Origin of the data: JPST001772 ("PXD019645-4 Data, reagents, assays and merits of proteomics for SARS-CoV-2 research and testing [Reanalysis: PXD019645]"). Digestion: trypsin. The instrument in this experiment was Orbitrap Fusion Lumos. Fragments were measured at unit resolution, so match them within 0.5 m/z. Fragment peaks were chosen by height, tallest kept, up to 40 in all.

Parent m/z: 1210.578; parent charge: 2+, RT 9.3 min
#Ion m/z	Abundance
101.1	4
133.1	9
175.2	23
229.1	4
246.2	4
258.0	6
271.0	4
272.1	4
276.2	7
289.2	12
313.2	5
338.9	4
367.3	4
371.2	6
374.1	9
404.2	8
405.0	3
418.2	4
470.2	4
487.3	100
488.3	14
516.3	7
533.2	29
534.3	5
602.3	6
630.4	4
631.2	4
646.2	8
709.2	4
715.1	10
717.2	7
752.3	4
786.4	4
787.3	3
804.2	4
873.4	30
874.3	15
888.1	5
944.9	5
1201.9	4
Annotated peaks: 175.2 [y1], 246.2 [y2], 374.1 [y3], 487.3 [y4], 602.3 [y5], 873.4 [y8], 752.3 [y15²⁺], 888.1 [y18²⁺], 276.2 [b2], 404.2 [b3], 533.2 [b4], 646.2 [b5], 717.2 [b6], 804.2 [b7], 229.1 [y2-NH3], 470.2 [y4-NH3], 258.0 [b2-H2O], 516.3 [b4-NH3], 786.4 [b7-H2O], 488.3 [y4+i], 534.3 [b4+i], 874.3 [y8+i]
Putative peptide: DC[Carbamidomethyl]QELASISVGSGSRPSSDLQAR, high, 99%
Mods: carbamidomethylation on C2
Share of listed intensity explained: 76%
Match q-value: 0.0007
Observed mass: 2419.141 Da